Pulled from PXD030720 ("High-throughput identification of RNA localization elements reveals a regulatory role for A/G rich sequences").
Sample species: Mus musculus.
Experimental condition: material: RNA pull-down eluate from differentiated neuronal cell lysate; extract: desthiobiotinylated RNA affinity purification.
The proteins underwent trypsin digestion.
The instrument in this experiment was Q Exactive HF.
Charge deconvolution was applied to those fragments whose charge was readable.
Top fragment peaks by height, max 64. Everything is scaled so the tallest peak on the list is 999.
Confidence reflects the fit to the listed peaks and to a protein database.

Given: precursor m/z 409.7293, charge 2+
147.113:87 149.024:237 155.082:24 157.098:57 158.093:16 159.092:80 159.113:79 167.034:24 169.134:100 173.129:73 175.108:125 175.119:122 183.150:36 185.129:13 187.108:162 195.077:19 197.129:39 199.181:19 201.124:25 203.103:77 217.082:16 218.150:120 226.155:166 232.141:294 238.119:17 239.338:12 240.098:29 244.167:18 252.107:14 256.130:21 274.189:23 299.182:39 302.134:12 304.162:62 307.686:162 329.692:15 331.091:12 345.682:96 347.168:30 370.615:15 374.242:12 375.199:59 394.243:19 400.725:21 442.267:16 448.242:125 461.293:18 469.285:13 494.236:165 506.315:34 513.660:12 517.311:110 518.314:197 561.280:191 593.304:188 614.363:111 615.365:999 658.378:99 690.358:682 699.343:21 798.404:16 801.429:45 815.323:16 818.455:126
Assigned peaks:
m/z 158.093: y1-17
m/z 175.119: y1
m/z 226.155: b2
m/z 232.141: y2
m/z 345.682: y6^2
m/z 347.168: y3
m/z 400.725: precursor-18^2
m/z 494.236: y4
m/z 593.304: y5
m/z 690.358: y6
m/z 818.455: precursor
Sequences that fit:
#1 KPVFDGR (near certain)
Modifications: none; Chemical formula: C37H59N11O10; Intensity explained: 32%; Bond coverage: 6 of 6; Taxon: Mus musculus; Order not fixed by the main ion series: none